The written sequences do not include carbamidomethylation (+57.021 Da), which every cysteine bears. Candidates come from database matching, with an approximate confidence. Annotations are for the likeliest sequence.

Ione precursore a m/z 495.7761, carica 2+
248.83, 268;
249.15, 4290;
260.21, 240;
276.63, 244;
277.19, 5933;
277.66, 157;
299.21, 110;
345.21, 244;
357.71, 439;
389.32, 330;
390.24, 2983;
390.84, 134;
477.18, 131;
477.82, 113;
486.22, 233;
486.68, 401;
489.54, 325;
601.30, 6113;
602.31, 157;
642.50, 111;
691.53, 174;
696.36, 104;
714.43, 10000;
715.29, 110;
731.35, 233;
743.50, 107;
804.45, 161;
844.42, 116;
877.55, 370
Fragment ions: 249.15 [a2], 260.21 [y2], 277.19 [b2], 357.71 [y6++], 389.32 [y3], 390.24 [b3], 486.22 [y4-H2O], 601.30 [y5], 714.43 [y6], 715.29 [y6 M+1], 731.35 [b6], 844.42 [b7], 877.55 [y7]
Suggested sequence: LYLPDELK
How sure: 0.99
PTMs: none
Precursor mass error: -5.7 ppm
Matched intensity: 91%
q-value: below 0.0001
Observed mass: 989.538 Da
Stretches of unproven order: P4-D5

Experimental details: Taxonomy: Prymnesium parvum. Sample conditions: strain: 12B1; material: lyophilized cell pellet; extract: tryptic peptides (urea/SDS lysate). Proteolytic enzyme: trypsin. Instrument: Orbitrap Fusion; fragmentation: CID. Fragment tolerance: 0.5 m/z.